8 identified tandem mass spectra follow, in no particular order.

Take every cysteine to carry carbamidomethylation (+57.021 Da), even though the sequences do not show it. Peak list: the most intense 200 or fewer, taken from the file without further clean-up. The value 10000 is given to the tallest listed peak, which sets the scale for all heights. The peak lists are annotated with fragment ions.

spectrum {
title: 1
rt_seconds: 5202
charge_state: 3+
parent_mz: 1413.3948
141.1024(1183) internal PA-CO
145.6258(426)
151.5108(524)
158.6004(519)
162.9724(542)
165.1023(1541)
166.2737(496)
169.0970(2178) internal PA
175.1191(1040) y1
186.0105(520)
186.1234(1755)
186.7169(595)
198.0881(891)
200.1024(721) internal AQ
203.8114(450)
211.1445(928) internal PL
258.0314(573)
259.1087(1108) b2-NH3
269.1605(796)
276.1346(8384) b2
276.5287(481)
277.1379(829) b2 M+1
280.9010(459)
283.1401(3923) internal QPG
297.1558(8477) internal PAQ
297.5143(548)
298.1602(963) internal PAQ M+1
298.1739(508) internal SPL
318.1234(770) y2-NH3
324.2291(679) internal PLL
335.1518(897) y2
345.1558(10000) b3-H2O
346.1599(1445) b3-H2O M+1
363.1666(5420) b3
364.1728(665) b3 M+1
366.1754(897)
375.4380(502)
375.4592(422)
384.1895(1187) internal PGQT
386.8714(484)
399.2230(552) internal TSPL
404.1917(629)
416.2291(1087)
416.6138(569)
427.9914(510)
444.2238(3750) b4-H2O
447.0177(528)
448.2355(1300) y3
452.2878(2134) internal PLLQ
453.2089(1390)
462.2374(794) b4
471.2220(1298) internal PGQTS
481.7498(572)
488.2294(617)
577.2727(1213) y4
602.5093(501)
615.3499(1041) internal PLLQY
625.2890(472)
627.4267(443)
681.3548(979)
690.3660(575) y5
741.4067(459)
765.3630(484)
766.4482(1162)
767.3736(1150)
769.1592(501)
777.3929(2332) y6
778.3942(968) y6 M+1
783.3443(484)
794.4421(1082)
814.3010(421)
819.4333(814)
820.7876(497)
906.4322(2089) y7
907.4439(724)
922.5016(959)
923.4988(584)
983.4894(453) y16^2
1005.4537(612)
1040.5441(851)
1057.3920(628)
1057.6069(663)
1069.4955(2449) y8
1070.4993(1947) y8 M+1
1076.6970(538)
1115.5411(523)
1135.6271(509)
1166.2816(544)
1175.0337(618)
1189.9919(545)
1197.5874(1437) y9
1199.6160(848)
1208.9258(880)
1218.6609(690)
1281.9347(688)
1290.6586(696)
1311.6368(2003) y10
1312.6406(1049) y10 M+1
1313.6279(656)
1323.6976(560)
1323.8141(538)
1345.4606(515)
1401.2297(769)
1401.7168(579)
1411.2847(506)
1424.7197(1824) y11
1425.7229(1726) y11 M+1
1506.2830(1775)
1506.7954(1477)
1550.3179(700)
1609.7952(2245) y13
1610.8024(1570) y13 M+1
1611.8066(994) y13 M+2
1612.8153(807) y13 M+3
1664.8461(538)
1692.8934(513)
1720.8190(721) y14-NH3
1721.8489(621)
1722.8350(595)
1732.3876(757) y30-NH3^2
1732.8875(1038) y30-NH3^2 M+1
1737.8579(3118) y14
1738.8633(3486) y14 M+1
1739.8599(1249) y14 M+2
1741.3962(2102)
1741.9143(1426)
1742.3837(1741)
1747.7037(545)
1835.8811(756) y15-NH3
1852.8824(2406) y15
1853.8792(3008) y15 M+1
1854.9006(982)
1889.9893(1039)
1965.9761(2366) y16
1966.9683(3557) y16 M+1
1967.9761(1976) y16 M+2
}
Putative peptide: FQSVPAQPGQTSPLLQYFGILLDQGQLNKYESLELCR (99%)
Modifications: only the fixed ones | Theoretical neutral mass: 4237.1518 Da | Source protein: Clathrin heavy chain 1 (CLTC, Q00610) | Measured neutral mass: 4237.163 Da

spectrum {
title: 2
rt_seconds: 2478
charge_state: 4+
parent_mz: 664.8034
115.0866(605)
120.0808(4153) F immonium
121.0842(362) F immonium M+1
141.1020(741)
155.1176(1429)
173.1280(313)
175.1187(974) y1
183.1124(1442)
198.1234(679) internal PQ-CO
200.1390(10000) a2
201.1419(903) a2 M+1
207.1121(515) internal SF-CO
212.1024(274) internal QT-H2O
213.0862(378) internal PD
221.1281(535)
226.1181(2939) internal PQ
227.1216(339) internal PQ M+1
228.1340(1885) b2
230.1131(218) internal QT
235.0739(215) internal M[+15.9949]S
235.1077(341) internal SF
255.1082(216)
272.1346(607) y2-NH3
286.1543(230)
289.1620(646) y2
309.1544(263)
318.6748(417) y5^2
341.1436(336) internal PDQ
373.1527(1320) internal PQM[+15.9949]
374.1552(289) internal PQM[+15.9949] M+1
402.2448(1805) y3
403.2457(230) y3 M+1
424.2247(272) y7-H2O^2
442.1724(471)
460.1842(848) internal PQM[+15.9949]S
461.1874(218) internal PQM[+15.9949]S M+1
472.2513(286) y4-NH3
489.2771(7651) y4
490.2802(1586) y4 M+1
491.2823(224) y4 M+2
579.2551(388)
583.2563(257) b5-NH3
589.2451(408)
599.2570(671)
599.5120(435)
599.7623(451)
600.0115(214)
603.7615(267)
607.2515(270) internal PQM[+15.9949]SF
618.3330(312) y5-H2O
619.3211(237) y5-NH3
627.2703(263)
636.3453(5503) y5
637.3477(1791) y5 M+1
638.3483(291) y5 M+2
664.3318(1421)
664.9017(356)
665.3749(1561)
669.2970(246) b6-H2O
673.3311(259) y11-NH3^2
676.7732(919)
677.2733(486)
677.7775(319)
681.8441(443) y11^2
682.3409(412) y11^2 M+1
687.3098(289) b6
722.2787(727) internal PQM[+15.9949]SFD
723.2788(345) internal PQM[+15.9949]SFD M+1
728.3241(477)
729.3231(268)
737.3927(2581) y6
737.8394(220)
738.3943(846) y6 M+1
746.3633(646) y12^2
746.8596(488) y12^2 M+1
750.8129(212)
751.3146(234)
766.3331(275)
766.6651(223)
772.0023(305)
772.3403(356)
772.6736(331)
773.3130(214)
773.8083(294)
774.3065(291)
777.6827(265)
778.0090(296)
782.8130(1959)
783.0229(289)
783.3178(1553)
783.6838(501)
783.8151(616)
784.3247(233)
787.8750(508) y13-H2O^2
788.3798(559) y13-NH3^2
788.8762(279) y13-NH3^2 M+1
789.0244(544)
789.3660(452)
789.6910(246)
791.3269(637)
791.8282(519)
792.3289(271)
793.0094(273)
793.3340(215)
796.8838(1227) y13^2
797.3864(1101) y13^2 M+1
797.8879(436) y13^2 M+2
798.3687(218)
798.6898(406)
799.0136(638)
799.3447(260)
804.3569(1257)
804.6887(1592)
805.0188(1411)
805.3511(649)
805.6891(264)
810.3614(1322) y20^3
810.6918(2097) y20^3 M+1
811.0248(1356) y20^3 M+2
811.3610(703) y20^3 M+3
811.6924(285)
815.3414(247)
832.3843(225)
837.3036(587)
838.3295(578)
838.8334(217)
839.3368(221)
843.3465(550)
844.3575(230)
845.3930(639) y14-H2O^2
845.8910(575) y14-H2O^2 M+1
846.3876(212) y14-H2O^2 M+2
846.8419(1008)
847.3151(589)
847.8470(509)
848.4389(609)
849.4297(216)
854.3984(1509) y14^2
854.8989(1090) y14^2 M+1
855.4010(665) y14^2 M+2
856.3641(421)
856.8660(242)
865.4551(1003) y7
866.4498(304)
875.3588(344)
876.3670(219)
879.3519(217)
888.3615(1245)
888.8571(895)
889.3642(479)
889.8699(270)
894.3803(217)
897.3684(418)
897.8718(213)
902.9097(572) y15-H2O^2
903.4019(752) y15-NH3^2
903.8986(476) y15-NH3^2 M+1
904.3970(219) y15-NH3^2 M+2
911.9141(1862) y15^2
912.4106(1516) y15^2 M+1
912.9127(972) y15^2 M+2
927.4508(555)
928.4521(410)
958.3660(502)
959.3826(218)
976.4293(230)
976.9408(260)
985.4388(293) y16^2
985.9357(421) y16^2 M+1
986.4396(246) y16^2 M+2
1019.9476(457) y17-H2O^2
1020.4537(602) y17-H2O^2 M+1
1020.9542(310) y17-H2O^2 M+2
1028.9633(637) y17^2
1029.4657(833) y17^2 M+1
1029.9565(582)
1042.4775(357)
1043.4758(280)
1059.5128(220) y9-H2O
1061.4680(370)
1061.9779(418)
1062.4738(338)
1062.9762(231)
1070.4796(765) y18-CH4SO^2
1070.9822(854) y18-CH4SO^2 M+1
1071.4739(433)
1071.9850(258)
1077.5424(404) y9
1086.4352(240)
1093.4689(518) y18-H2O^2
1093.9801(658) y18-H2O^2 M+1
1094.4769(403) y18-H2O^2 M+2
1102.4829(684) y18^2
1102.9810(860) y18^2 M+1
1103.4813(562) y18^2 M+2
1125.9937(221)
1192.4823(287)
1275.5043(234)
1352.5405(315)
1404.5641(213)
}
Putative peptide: NIPQM[+15.9949]SFDDTEREPDQTFSLNR (99%)
Modifications: oxidation on M5 | Theoretical neutral mass: 2655.1871 Da | Source protein: PITH domain-containing protein 1 (PITHD1, Q9GZP4) | Measured neutral mass: 2655.184 Da

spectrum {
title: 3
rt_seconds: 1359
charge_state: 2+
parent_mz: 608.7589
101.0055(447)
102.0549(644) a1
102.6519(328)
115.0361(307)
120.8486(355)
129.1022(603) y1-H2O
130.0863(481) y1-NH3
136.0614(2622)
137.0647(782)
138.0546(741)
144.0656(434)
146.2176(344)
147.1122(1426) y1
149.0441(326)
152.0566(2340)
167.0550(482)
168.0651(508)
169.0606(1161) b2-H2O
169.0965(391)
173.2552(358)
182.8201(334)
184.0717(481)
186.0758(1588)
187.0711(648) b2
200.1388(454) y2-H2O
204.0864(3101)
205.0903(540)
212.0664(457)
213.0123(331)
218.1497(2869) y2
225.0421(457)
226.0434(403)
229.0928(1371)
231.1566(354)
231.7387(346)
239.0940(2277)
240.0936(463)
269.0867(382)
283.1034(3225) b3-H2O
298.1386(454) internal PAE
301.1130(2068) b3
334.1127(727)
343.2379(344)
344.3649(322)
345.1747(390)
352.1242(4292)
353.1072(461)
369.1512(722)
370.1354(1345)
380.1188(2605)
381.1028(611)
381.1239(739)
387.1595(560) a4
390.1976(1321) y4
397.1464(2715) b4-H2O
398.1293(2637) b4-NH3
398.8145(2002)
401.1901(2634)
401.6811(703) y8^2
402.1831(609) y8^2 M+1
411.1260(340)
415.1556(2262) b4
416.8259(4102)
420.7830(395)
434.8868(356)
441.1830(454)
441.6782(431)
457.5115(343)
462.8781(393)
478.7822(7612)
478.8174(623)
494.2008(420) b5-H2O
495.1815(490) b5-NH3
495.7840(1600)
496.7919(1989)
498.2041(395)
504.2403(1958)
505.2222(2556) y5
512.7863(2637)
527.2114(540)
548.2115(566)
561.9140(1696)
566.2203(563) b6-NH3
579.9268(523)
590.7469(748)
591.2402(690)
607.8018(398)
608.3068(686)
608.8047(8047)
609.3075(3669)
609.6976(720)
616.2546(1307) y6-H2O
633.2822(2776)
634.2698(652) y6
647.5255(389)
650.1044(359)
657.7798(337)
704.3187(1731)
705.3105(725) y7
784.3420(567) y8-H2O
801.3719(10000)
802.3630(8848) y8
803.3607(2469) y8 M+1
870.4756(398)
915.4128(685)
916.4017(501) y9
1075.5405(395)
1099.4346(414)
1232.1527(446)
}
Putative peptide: EGNNPAEN[+0.9840]GDAK (95%)
Modifications: deamidation on N8 | Theoretical neutral mass: 1215.5004 Da | Source protein: Non-histone chromosomal protein HMG-17 (HMGN2, P05204) | Measured neutral mass: 1215.503 Da

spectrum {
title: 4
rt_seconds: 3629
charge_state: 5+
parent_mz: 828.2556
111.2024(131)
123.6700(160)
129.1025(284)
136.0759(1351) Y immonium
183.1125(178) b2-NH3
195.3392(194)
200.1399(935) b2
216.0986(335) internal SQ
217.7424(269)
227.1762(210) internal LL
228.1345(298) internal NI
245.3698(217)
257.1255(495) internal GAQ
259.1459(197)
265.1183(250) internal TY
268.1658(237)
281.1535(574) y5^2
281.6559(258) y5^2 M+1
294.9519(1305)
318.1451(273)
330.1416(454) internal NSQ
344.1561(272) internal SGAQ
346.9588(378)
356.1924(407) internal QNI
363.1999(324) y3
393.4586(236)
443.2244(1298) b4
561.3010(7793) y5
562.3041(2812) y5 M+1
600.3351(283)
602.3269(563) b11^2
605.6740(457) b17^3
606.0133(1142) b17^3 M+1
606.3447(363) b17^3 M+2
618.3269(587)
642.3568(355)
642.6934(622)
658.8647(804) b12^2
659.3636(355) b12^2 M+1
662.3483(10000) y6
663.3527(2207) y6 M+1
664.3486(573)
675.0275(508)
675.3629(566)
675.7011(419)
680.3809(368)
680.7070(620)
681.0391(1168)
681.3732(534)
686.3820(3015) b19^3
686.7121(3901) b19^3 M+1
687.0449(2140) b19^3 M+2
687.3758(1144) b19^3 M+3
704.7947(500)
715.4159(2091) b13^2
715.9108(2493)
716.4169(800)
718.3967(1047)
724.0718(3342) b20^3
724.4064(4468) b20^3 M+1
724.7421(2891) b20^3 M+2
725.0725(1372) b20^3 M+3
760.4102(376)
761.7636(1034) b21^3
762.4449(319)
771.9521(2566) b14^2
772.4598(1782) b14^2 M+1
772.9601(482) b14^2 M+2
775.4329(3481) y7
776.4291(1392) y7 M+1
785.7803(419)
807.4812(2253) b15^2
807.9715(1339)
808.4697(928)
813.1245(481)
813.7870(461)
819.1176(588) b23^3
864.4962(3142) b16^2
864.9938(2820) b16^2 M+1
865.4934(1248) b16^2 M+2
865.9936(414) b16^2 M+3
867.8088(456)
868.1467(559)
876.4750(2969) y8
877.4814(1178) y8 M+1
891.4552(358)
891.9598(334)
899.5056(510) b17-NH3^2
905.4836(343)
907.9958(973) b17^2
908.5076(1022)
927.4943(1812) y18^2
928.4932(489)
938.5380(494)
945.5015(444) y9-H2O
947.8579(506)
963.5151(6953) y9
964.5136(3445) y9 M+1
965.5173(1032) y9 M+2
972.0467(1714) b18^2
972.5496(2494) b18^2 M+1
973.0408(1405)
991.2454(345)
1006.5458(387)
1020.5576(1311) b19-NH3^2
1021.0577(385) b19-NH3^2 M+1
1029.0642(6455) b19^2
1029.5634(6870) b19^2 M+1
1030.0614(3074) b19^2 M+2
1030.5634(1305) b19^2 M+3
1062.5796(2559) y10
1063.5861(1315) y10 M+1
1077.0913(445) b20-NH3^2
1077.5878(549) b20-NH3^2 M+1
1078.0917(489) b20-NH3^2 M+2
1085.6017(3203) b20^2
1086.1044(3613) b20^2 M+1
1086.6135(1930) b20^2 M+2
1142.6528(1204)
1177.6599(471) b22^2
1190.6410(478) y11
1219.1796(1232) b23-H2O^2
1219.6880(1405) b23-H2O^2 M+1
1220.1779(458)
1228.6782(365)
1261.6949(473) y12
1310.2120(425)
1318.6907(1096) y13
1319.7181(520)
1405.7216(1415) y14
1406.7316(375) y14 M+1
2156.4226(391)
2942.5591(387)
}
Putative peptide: AKNEPVDRPPVLLIANSQNILATYLSGAQVSTITPTSTR as its M+1 isotope (90%)
Modifications: none | Theoretical neutral mass: 4135.2277 Da | Source protein: Prolow-density lipoprotein receptor-related protein 1 (LRP1, Q07954) | Measured neutral mass: 4136.242 Da (M+1 peak)

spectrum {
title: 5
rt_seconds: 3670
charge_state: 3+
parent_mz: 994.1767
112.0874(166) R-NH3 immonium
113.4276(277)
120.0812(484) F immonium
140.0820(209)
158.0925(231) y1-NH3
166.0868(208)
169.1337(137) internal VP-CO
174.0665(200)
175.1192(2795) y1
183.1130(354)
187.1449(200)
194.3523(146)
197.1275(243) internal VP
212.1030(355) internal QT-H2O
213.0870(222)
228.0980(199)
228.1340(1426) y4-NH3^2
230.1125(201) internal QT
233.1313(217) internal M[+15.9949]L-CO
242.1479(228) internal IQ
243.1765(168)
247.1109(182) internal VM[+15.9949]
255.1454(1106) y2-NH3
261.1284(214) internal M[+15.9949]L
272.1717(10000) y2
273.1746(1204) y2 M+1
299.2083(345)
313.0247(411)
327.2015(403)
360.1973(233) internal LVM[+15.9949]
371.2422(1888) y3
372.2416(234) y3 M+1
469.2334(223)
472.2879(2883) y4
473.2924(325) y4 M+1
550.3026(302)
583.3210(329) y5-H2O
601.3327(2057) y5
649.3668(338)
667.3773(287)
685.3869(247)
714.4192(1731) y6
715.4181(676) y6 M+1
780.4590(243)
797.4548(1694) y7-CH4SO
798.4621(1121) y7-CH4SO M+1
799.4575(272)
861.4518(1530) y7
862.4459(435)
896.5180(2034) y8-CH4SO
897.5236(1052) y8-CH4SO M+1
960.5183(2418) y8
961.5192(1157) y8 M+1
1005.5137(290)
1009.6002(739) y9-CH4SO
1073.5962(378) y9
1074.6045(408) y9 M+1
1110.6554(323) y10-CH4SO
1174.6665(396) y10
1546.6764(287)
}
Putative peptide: AGMVSTGLIQNGDWTFQTLVM[+15.9949]LETVPR (90%)
Modifications: oxidation on M21 | Theoretical neutral mass: 2979.4834 Da | Source protein: HLA class II histocompatibility antigen, DRB1 beta chain (HLA-DRB1, P01911) | Measured neutral mass: 2979.508 Da

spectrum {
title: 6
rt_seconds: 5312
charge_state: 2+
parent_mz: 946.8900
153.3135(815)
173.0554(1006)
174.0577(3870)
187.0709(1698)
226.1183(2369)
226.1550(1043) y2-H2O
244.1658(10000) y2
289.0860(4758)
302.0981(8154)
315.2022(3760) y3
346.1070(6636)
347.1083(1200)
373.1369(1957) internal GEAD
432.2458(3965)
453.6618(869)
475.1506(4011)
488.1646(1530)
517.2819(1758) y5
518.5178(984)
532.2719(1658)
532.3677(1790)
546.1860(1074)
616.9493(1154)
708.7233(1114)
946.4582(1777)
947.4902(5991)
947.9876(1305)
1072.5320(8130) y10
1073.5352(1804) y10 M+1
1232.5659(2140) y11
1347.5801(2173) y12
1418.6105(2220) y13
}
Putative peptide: [+43.0058]-MNGEADCPTDLEMAAPK (90%)
Modifications: carbamylation on the N-terminus | Theoretical neutral mass: 1891.7750 Da | Source protein: Nucleolar transcription factor 1 (UBTF, P17480) | Measured neutral mass: 1891.765 Da

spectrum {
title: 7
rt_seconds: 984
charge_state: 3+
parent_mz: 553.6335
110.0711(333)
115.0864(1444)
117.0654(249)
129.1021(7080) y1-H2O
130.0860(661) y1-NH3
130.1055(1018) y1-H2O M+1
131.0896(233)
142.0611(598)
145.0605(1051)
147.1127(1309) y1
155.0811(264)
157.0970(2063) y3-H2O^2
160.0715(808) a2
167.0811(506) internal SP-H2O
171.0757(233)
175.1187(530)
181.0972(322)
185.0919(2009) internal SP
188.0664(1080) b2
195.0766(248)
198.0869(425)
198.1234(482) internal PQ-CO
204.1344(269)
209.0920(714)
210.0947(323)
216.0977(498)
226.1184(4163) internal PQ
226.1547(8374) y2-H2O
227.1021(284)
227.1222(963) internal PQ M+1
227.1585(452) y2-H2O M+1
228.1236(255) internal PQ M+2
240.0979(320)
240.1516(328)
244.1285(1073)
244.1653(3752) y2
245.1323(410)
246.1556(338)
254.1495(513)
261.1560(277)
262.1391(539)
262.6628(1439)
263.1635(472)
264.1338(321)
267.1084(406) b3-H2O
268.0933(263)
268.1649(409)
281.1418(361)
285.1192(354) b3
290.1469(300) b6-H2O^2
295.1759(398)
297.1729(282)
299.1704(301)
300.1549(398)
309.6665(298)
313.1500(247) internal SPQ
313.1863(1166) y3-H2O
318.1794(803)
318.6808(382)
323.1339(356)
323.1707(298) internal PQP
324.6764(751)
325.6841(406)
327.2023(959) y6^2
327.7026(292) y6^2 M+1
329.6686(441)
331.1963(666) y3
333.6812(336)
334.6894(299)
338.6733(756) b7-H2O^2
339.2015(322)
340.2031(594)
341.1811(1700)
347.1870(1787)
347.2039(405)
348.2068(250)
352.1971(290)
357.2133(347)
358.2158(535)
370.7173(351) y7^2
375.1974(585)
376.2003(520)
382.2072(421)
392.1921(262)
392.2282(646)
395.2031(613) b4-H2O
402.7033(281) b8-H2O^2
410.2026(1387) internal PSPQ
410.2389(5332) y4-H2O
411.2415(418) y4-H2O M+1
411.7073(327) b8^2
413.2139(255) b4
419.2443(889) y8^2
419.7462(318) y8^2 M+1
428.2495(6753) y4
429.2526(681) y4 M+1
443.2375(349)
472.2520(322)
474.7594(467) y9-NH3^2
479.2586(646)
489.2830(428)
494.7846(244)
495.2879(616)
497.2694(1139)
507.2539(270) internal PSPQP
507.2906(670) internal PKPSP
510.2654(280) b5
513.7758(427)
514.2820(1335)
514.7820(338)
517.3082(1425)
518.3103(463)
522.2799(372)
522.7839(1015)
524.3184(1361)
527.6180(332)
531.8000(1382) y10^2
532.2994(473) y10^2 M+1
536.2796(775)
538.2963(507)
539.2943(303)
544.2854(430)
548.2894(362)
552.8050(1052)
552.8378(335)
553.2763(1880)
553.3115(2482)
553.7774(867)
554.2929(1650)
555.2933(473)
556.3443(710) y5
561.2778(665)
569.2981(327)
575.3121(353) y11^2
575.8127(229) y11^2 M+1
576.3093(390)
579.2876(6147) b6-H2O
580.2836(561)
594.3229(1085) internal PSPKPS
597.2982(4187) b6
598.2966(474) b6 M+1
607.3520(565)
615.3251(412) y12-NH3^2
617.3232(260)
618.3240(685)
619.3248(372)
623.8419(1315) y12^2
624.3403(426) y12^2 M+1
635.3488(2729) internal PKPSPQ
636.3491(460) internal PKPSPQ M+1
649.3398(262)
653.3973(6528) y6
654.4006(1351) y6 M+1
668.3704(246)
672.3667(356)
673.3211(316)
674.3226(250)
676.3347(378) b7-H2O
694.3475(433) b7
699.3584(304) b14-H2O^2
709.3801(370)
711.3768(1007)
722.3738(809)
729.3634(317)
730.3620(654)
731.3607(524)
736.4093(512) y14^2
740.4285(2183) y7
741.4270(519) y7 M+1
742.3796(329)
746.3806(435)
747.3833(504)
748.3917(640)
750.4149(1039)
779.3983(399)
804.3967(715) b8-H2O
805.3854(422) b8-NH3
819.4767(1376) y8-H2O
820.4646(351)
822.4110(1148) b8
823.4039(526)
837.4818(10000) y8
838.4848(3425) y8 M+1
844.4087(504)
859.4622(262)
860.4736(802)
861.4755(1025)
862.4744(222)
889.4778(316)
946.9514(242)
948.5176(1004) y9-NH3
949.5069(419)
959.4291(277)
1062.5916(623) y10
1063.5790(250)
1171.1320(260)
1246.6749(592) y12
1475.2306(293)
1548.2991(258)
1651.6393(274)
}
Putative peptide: [+43.0058]-GSPKPSPQPSPKPSPK (99%)
Modifications: carbamylation on the N-terminus | Theoretical neutral mass: 1657.8788 Da | Source protein: Leiomodin-1 (LMOD1, P29536) | Measured neutral mass: 1657.879 Da

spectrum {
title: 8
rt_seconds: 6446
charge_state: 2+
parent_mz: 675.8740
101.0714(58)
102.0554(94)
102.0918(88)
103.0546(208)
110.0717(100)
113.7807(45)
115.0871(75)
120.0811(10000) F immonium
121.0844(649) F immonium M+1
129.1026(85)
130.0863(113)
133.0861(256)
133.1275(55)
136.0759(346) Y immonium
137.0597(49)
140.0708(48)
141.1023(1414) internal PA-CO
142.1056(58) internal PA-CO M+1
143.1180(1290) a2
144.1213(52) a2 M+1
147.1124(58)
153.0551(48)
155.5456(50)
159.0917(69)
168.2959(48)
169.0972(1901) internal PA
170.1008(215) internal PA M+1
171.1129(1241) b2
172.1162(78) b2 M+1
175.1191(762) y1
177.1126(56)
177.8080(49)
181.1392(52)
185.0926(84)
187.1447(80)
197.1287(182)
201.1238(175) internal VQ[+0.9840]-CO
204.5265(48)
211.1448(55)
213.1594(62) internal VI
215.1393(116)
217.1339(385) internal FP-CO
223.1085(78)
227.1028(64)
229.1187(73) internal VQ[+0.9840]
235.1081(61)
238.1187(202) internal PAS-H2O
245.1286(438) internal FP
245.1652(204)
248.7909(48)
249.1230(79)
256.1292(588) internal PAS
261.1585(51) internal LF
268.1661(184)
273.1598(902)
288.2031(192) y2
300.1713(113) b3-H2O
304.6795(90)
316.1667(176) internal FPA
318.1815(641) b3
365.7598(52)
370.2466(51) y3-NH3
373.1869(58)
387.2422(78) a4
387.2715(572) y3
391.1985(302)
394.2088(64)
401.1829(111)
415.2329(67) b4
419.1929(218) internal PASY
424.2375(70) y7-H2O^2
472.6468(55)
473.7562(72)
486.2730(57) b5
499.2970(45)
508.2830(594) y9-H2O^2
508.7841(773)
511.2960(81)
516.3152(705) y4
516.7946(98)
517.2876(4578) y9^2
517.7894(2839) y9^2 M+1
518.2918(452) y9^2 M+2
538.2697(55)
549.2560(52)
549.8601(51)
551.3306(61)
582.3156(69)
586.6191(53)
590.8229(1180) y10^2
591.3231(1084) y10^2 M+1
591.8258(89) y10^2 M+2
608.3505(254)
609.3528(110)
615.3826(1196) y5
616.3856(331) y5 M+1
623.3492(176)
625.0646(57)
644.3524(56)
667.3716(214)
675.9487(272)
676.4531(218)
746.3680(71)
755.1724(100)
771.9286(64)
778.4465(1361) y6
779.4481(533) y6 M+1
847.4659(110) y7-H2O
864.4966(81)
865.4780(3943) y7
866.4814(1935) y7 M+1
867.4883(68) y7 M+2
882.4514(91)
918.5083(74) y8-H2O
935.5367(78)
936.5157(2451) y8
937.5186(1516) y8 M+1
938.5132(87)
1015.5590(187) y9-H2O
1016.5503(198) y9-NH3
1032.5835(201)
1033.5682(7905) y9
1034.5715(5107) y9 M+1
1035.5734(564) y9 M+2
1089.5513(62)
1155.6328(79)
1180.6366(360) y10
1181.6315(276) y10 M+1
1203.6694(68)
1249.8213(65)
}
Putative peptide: GLFPASYVQ[+0.9840]VIR (99%)
Modifications: deamidation on Q9 | Theoretical neutral mass: 1349.7343 Da | Source protein: Sorting nexin-18 (SNX18, Q96RF0) | Measured neutral mass: 1349.733 Da

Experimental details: Species of origin: Homo sapiens. The peptides result from digestion with trypsin. Dissociation method: HCD.